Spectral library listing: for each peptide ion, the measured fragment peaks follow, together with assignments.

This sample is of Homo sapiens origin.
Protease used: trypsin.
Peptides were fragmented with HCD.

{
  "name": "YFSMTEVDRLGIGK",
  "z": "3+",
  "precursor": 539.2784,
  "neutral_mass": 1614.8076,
  "mzs": [102.055, 104.053, 110.072, 119.049, 120.081, 129.102, 130.086, 136.076, 143.082, 143.118, 147.113, 157.061, 174.088, 191.085, 202.082, 204.135, 219.080, 241.137, 260.197, 274.119, 283.144, 302.114, 311.139, 320.125, 365.146, 472.350, 526.259, 544.309, 597.299, 601.392, 653.346, 678.358, 714.476, 758.451, 777.424, 810.392, 857.523, 877.542, 986.564, 1087.613],
  "intensities": [51, 62, 85, 50, 373, 204, 134, 999, 122, 115, 220, 67, 127, 113, 91, 148, 66, 81, 69, 102, 409, 107, 56, 50, 66, 51, 57, 111, 116, 91, 153, 92, 162, 65, 86, 65, 89, 113, 66, 87],
  "label": ["immonium E", "immonium M", "", "", "immonium F", "y1-H2O", "y1-NH3", "immonium Y", "", "", "y1", "", "", "SM-CO internal", "", "y2", "SM internal", "", "", "", "a2", "", "b2", "SMT internal", "", "", "", "y10 2+", "", "", "y12 2+", "", "", "y7", "", "", "y8", "", "y9", "y10"]
}
Reliability: 99%

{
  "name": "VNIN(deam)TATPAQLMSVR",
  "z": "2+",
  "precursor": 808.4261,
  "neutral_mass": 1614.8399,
  "mzs": [169.097, 175.119, 186.123, 197.092, 200.139, 214.118, 216.098, 228.134, 282.180, 297.155, 327.202, 343.160, 361.218, 370.171, 371.155, 442.229, 492.259, 579.296, 596.304, 605.343, 614.315, 679.341, 680.329, 697.352, 901.490, 902.479, 958.511, 959.499, 1002.538, 1003.526, 1056.556, 1073.574, 1074.563, 1157.602, 1174.623, 1175.612, 1271.638, 1289.650, 1402.735, 1527.749],
  "intensities": [52, 81, 40, 97, 77, 817, 63, 110, 47, 36, 116, 43, 91, 38, 40, 46, 82, 49, 52, 109, 36, 35, 37, 63, 725, 999, 36, 65, 300, 468, 37, 200, 363, 37, 164, 259, 104, 457, 90, 36],
  "label": ["PA internal", "y1", "a2", "b2-NH3", "NI-CO internal", "b2", "", "NI internal", "", "PAQ internal", "b3", "NIN(deam) internal", "y3", "", "", "b4", "y4", "y11-NH3 2+", "b6-H2O", "y5", "b6", "", "", "b7-H2O", "y8", "", "", "", "y9", "", "y10-NH3", "y10", "", "y11-NH3", "y11", "", "y12-H2O", "y12", "y13", ""]
}
Reliability: 99%